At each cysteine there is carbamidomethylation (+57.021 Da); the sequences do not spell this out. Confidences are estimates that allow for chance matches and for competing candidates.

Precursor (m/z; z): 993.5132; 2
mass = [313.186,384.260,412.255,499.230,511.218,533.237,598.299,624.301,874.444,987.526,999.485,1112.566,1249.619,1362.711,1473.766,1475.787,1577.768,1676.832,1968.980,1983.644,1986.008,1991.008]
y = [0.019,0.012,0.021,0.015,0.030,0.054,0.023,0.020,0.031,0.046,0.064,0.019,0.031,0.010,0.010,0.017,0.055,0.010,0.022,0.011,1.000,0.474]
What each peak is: 999.485 (y8) | 1112.566 (y9) | 1249.619 (y10) | 1362.711 (y11) | 1475.787 (y12) | 511.218 (b4) | 624.301 (b5) | 874.444 (b7) | 987.526 (b8) | 1986.008 (prec)
Peptide matches: {"AFYEILHLPNLNEEQR": "90%"}
Chemical formula: C90H136N24O27
Mass error: +5.6 ppm
Share of listed intensity explained: 64%
Backbone bonds with an ion: 5 of 15
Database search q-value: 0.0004
Protein match: Immunoglobulin G-binding protein A (spa, P38507)
Location: 223-238
Measured neutral mass: 1985.012 Da
Specificity: one end was not made by the enzyme

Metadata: organism=Homo sapiens. Experimental condition: strain: Caco-2; material: cells. The peptides come from proteins digested with trypsin. The instrument in this experiment was Q Exactive. The software merged each recognised isotope cluster into one peak at charge 1.